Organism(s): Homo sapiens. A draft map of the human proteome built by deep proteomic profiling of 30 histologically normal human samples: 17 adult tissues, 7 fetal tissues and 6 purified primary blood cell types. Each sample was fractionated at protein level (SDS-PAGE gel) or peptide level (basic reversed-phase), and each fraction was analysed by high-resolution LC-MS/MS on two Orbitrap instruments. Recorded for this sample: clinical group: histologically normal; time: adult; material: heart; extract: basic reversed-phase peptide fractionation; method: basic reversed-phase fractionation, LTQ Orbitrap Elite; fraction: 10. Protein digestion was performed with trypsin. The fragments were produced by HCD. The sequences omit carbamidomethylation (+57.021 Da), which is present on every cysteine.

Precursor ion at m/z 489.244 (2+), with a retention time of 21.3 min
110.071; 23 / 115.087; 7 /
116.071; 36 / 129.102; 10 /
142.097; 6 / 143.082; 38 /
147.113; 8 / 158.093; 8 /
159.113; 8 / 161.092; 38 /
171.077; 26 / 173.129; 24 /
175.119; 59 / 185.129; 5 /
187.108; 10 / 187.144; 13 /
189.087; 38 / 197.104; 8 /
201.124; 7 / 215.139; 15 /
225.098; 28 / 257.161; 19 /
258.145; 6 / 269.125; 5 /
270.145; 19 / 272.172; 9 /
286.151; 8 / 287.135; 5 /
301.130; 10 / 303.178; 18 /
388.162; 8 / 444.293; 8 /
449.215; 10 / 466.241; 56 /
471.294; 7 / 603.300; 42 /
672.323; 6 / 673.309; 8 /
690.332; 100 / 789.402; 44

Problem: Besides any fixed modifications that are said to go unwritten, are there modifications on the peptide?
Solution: Modifications to report: none.

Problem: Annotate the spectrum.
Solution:
y1: 175.119
y2: 303.178
y3: 466.241
y4: 603.300
y5: 690.332
y6: 789.402
b2: 189.087
y1-17: 158.093
y2-17: 286.151
y3-17: 449.215
y5-18: 672.323
y5-17: 673.309
b2-18: 171.077
b3-18: 270.145
a2: 161.092
int VS-28: 159.113
int TV-28: 173.129
int VS: 187.108
int SH-28: 197.104
int TV: 201.124
int SH: 225.098
int HY: 301.130
int SHY: 388.162
imm H: 110.071

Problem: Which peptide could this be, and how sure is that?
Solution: STVSHYQR, 99%

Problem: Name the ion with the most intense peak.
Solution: m/z: 690.332 | Ion: y5 | Description: the last 5 residues (SHYQR), charge 1+

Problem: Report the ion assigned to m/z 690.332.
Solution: Peak m/z 690.332 -> y5: the last 5 residues (SHYQR), charge 1+.

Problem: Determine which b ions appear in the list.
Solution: b2.

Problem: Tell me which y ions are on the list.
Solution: y1, y2, y3, y4, y5 and y6.